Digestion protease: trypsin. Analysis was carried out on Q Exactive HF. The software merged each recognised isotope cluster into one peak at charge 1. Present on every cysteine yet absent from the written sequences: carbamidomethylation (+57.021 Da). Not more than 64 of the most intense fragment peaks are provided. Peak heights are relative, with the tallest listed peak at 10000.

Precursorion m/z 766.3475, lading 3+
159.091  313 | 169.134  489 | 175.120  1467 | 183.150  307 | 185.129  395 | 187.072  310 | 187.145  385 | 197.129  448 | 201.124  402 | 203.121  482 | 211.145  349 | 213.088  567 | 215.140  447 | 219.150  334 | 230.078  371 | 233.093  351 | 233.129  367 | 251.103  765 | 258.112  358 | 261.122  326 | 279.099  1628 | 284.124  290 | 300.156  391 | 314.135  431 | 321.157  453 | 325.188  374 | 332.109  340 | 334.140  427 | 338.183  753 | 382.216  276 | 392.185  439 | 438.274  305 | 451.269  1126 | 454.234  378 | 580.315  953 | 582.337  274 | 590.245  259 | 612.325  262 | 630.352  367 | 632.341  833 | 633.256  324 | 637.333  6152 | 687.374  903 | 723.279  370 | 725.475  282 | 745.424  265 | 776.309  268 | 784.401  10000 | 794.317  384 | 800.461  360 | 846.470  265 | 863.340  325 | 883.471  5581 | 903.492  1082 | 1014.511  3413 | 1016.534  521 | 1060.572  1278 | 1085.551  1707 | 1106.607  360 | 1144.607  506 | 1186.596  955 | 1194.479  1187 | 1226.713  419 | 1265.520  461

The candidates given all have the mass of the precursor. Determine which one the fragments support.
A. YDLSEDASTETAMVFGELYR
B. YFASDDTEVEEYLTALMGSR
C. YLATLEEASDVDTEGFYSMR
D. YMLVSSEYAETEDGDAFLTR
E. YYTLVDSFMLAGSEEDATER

Option A: YDLSEDASTETAMVFGELYR. Matched fragment ions of the b and y series: 14 for A, 1 for B, 1 for C, 1 for D and 1 for E.

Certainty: 99%
Ion assignments: 175.120 is y(1)+, 187.072 is internal DA, 201.124 is internal LS, 251.103 is a(2)+, 279.099 is b(2)+, 300.156 is internal GEL, 321.157 is y(2)-NH3+, 332.109 is internal SED, 334.140 is internal FGE, 338.183 is y(2)+, 392.185 is b(3)+, 451.269 is y(3)+, 580.315 is y(4)+, 590.245 is b(5)-H2O+, 637.333 is y(5)+, 723.279 is b(6)+, 776.309 is b(7)-H2O+, 784.401 is y(6)+, 794.317 is b(7)+, 863.340 is b(8)-H2O+, 883.471 is y(7)+, 1014.511 is y(8)+, 1085.551 is y(9)+, 1186.596 is y(10)+, 1194.479 is b(11)-H2O+, 1265.520 is b(12)-H2O+